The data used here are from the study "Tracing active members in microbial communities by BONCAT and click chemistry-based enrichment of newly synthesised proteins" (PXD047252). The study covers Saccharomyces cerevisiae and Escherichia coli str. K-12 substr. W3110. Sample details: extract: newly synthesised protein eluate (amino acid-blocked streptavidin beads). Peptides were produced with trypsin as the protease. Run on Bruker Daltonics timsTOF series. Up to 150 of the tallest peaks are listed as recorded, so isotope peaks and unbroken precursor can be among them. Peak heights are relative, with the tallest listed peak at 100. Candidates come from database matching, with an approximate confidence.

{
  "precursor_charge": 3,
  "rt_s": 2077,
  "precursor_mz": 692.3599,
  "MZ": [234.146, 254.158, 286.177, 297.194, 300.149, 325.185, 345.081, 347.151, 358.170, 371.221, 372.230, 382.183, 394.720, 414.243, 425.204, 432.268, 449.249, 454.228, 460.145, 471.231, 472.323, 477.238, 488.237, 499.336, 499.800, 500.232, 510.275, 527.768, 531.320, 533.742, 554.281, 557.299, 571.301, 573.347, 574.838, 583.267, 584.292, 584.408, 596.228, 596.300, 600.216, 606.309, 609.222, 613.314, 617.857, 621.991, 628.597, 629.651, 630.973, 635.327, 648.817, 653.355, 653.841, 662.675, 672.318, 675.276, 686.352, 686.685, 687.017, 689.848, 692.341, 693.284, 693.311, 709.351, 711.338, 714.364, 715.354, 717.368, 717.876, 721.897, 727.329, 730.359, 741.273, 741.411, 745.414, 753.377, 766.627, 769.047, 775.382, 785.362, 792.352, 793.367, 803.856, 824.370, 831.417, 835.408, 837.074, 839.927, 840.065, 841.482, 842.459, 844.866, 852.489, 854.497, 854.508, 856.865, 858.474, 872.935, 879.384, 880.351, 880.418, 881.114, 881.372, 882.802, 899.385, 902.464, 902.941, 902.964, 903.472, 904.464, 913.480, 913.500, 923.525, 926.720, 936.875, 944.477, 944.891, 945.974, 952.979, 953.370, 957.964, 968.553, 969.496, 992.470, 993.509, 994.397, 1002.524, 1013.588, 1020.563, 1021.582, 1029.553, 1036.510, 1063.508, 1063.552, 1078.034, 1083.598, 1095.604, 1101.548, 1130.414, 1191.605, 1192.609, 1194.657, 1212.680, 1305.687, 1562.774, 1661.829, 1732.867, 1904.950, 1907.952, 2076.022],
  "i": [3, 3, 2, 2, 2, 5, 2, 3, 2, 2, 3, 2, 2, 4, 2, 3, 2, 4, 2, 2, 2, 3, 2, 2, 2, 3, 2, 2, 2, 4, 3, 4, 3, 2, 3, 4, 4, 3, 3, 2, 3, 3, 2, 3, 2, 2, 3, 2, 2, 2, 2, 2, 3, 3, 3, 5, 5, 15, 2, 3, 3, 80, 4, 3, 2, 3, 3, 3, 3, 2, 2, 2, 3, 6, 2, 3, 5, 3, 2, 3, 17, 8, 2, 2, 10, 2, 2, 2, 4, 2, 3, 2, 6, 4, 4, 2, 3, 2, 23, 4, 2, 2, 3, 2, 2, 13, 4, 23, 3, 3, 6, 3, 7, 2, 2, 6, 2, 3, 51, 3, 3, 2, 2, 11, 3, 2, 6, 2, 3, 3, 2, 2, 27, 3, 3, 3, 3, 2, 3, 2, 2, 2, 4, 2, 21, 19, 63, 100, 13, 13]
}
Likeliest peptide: AVTAAVEELKALSVPC[Carbamidomethyl]SDSK
Estimated confidence: 99%
Modified residues: carbamidomethylation on C16
Elemental formula: C88H151N23O32S
Calculated mass: 2074.0616 Da
Mass error: -1.8 ppm
Bonds covered: 15 of 19
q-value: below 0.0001
Taxon: Escherichia coli
Order taken from the database: E8-L9, C16-D18, S19-K20
Ions assigned:
234.146,y2
325.185,b4-H2O
347.151,y6²⁺
460.145,internal PC[Carbamidomethyl]SD
596.228,y5
596.300,y11²⁺
675.276,y6-H2O
686.352,precursor-H2O³⁺
686.685,precursor-NH3³⁺
687.017,precursor-NH3³⁺ 13C
717.368,y13²⁺
717.876,y13²⁺ 13C
753.377,b8-H2O
792.352,y7
831.417,y15²⁺
879.384,y8
902.464,y17²⁺
902.964,y17²⁺ 13C
903.472,y17²⁺ 13C2
944.477,y18-NH3²⁺
952.979,y18²⁺
992.470,y9
993.509,y19-H2O²⁺
1002.524,y19²⁺
1063.508,y10
1083.598,b11
1191.605,y11
1192.609,y11 13C
1562.774,y14
1661.829,y15
1732.867,y16
1904.950,y18